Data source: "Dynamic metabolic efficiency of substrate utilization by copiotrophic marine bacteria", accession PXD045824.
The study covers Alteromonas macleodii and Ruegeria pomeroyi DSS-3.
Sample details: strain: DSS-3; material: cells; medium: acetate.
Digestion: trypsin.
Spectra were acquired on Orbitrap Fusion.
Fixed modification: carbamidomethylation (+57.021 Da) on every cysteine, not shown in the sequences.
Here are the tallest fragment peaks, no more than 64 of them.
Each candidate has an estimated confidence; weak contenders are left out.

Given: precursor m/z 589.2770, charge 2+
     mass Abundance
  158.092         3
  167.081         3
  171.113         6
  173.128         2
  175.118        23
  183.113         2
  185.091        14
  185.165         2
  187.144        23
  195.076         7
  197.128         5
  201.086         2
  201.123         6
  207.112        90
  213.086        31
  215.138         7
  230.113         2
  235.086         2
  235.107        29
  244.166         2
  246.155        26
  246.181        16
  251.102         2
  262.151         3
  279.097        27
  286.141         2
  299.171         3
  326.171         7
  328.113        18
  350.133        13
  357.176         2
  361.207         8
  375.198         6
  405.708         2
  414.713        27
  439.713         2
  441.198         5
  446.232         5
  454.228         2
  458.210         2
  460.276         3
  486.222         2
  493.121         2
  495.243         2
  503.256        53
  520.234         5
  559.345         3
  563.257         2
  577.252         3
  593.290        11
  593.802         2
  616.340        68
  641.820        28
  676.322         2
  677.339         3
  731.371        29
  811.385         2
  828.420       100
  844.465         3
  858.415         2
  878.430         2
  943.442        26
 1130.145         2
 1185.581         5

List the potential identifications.
AYDPDLGAEAR [secure]

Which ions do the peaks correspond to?
158.09,y1-NH3+
175.12,y1+
185.09,DP-CO internal
201.09,AE internal
207.11,a2+
213.09,DP internal
235.11,b2+
246.16,y2+
251.10,YD-CO internal
279.10,YD internal
286.14,DLG internal
326.17,PDL internal
328.11,DPD internal
350.13,b3+
357.18,DLGA internal
375.20,y3+
405.71,y8-H2O++
414.71,y8++
441.20,DPDL internal
446.23,y4+
454.23,PDLGA internal
503.26,y5+
616.34,y6+
731.37,y7+
811.39,y8-NH3+
828.42,y8+
943.44,y9+
Looks chimeric with: LGQM(+15.99)GDVVDVK (2+), giving b2+ 171.11, y2+ 246.18, b3+ 299.17, y3+ 361.21, y4+ 460.28, y5+ 559.35, y8+ 878.43